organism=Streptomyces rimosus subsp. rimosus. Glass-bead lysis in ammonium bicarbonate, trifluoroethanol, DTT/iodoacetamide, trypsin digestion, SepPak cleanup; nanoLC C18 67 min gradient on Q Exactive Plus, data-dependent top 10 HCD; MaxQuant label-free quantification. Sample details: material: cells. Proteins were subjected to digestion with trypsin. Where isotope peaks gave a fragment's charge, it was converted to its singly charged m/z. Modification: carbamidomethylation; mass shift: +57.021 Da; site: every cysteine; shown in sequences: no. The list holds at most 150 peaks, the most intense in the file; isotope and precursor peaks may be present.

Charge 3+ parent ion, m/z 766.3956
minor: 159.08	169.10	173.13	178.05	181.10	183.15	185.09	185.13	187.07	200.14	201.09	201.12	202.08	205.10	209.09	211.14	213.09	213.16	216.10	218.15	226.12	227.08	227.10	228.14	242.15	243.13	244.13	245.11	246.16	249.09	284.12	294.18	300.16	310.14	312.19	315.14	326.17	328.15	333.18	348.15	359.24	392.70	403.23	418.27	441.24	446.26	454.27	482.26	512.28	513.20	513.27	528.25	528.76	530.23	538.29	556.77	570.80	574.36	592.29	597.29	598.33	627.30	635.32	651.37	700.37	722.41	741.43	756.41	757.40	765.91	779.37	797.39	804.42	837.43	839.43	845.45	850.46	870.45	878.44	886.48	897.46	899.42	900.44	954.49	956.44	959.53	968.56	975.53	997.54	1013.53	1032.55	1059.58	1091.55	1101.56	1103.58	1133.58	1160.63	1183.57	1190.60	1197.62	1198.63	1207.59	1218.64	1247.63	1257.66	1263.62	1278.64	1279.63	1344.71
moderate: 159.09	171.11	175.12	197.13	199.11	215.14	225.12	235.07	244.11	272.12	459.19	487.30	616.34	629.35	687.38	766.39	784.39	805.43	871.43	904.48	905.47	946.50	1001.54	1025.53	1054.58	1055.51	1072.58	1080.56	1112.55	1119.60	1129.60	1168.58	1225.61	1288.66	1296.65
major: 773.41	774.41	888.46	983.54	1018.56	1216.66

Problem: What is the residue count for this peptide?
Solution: Its length is 22 residues.

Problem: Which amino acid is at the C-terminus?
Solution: Arginine, i.e. R.

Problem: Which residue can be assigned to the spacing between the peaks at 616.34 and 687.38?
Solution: That is a gap of 71.04, so it matches alanine (A) (residue mass 71.04).

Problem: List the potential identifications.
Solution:
* VGDPLDKNTDIGAINSAEQLAR (confident, 99%)

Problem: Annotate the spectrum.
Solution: y1 175.12, y2 246.16, y3 359.24, y4 487.30, y5 616.34, y6 687.38, y7 774.41, y8 888.46, y9 1001.54, y10 1072.58, y11 1129.60, y19^2+ 1013.53, b3 272.12, b5 482.26, b6 597.29, b8 839.43, b10 1055.51, b10^2+ 528.25, b11 1168.58, b12 1225.61, b13 1296.65, y5-18 598.33, y7-18 756.41, y8-18 870.45, y8-17 871.43, y9-18 983.54, b12-18 1207.59, b13-18 1278.64, b16-17^2+ 797.39, a3 244.13, a5 454.27, int SA 159.08, int IG 171.11, int PL-28 183.15, int DP-28 185.09, int AI 185.13, int IN-28 200.14, int AE 201.09, int NS 202.08, int PL 211.14, int DP 213.09, int NT 216.10, int IN 228.14, int QL 242.15, int DPL 326.17

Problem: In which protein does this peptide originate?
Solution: Aldehyde dehydrogenase AldA (aldA, A0ABY3YZF7), residues 319 to 340.

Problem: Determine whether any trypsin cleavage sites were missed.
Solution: Yes: after K7 (1 in all).